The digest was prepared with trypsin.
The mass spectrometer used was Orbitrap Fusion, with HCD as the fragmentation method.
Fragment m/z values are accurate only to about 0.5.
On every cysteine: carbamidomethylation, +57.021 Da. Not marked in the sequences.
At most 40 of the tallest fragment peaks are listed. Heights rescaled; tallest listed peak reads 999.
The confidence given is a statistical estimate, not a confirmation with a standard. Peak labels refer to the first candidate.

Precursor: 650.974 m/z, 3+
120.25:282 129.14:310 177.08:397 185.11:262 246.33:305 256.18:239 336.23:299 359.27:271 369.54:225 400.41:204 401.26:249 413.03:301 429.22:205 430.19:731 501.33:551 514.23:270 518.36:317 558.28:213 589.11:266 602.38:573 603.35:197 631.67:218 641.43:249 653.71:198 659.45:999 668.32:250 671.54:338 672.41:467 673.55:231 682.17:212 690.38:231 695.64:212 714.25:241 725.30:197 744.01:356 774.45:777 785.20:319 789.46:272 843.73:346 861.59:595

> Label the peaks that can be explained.
246.33 = y2 +AR; 359.27 = y3 +L; 430.19 = y4 +A; 501.33 = y5 +A; 602.38 = y6 +T; 659.45 = y7 +G; 774.45 = y8 +D; 861.59 = y9 +S; 631.67 = y13++; 690.38 = b6; 789.46 = b7 +V; 641.43 = y7-H2O; 429.22 = b4-NH3; 558.28 = b5-NH3; 120.25 = immonium F; 603.35 = y6 isotope

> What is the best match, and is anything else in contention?
QLGFEDVDDASDGTAALAR
ID confidence: 0.99

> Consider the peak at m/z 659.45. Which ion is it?
The ion y7 accounts for m/z 659.45: the last 7 residues (GTAALAR), charge 1+.

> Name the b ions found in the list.
b6 and b7.